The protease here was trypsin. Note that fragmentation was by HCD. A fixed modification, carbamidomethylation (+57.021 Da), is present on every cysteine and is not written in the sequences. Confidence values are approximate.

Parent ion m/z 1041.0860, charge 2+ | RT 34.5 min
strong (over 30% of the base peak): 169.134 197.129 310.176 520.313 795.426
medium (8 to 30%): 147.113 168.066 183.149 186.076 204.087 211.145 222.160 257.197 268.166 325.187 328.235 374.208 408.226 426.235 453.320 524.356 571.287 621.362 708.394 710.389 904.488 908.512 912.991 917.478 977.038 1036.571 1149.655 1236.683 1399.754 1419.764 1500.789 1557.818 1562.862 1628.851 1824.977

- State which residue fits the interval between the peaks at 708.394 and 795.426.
  Here the gap is 87.032, a match for serine (S) with its residue mass of 87.032.

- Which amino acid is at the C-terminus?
  Residue: lysine (K).

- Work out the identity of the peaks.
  {"y1 +K": 147.113, "y2 +Y": 310.176, "y4 +PL": 520.313, "y5 +T": 621.362, "y6 +S": 708.394, "y7 +S": 795.426, "y8 +I": 908.512, "y9 +Q": 1036.571, "y10 +L": 1149.655, "y11 +S": 1236.683, "y12 +Y": 1399.754, "y13 +T": 1500.789, "y14 +G": 1557.818, "y15 +A": 1628.851, "y17 +PV": 1824.977, "y17^2+": 912.991, "y18^2+ +K": 977.038, "b2 +KK": 257.197, "b4 +PV": 453.320, "b5 +A": 524.356, "int PV-CO": 169.134, "int PL-CO": 183.149, "int PV": 197.129, "int PL": 211.145, "int PVA": 268.166, "int PVAG": 325.187, "int PLY": 374.208, "int PVAGT": 426.235}

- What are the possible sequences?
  {"KKPVAGTYSLQISSTPLYK": "99%"}

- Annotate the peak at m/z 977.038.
  Peak m/z 977.038 -> y18^2+: the last 18 residues (KPVAGTYSLQISSTPLYK), charge 2+.